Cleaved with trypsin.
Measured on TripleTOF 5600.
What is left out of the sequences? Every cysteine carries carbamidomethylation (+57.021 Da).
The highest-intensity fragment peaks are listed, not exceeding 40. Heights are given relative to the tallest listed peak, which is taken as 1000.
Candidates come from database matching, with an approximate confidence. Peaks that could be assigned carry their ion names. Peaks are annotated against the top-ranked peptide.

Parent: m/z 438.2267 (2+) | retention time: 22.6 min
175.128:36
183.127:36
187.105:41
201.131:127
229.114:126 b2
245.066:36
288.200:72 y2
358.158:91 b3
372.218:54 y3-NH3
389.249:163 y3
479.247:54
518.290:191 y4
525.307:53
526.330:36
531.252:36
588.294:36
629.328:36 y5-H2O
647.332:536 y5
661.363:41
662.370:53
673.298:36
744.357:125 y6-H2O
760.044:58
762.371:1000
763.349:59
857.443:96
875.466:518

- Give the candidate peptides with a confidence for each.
  LDEETLR (0.99)

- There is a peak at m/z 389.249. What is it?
  The peak at m/z 389.249 is assigned to y3, which represents the last 3 residues (TLR), charge 1+.

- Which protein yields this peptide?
  MAX gene-associated protein (Mga, A2AWL7), residues 1984 to 1990 (shared; other genes: 1).